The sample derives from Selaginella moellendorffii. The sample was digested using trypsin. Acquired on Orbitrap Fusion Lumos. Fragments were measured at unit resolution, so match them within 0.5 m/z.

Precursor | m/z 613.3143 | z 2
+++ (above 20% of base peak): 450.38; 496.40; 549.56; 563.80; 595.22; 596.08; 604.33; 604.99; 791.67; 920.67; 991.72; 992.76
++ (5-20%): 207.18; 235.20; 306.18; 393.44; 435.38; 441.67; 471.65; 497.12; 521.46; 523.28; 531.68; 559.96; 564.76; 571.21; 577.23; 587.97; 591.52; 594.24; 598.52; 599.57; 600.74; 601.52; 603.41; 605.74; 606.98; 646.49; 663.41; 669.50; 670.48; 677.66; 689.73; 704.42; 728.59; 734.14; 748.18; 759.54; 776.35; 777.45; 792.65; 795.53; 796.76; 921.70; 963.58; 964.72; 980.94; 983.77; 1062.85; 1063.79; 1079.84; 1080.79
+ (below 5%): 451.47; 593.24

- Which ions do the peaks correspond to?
  207.18 = a2; 235.20 = b2; 306.18 = b3; 393.44 = y3; 435.38 = b4; 450.38 = y4; 451.47 = y4 M+1; 496.40 = y9²⁺; 521.46 = a5; 549.56 = b5; 563.80 = y5; 564.76 = y5 M+1; 604.33 = prec-H2O²⁺; 646.49 = b6-NH3; 663.41 = b6; 677.66 = y6; 759.54 = b7-NH3; 776.35 = b7; 777.45 = b7 M+1; 791.67 = y7; 792.65 = y7 M+1; 920.67 = y8; 921.70 = y8 M+1; 963.58 = b9-NH3; 991.72 = y9; 992.76 = y9 M+1; 1062.85 = y10; 1063.79 = y10 M+1; 1079.84 = b10; 1080.79 = b10 M+1

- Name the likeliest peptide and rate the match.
  YAAENNLGFVK - high

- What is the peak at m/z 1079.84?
  The peak at m/z 1079.84 comes from b10, that is, the first 10 residues (YAAENNLGFV), charge 1+.

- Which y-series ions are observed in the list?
  y3, y4, y5, y6, y7, y8, y9 and y10.